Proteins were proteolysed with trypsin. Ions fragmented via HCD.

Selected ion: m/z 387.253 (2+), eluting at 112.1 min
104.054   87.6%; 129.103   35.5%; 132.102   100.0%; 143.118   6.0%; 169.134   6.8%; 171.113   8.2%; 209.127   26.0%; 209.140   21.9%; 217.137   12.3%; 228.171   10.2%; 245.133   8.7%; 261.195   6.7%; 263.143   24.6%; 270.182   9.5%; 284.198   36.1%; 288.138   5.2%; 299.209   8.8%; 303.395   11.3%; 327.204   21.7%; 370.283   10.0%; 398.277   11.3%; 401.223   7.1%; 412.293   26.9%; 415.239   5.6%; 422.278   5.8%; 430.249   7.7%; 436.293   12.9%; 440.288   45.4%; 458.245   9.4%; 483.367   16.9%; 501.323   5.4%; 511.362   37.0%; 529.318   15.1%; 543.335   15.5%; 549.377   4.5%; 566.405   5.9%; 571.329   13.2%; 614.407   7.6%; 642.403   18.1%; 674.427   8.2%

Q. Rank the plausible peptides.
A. VKGILML (confidence 0.95)

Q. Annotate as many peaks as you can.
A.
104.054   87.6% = imm(M); 129.103   35.5% = unassigned; 132.102   100.0% = y_1; 143.118   6.0% = GI-28 internal; 169.134   6.8% = unassigned; 171.113   8.2% = GI internal; 209.127   26.0% = unassigned; 209.140   21.9% = unassigned; 217.137   12.3% = unassigned; 228.171   10.2% = b_2; 245.133   8.7% = y_2-18; 261.195   6.7% = unassigned; 263.143   24.6% = y_2; 270.182   9.5% = unassigned; 284.198   36.1% = GIL internal; 288.138   5.2% = unassigned; 299.209   8.8% = KGI internal; 303.395   11.3% = unassigned; 327.204   21.7% = unassigned; 370.283   10.0% = a_4; 398.277   11.3% = b_4; 401.223   7.1% = unassigned; 412.293   26.9% = KGIL internal; 415.239   5.6% = GILM internal; 422.278   5.8% = unassigned; 430.249   7.7% = unassigned; 436.293   12.9% = unassigned; 440.288   45.4% = unassigned; 458.245   9.4% = unassigned; 483.367   16.9% = a_5; 501.323   5.4% = unassigned; 511.362   37.0% = b_5; 529.318   15.1% = unassigned; 543.335   15.5% = unassigned; 549.377   4.5% = unassigned; 566.405   5.9% = unassigned; 571.329   13.2% = unassigned; 614.407   7.6% = a_6; 642.403   18.1% = b_6; 674.427   8.2% = y_6

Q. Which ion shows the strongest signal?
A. Ion: y_1. m/z: 132.102. Corresponds to the last residue (L), charge 1+.

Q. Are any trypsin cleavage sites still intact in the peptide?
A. 1, located after K2.

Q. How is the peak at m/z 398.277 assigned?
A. The signal at m/z 398.277 is annotated b_4: the first 4 residues (VKGI), charge 1+.

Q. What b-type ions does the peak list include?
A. b2, b4, b5 and b6.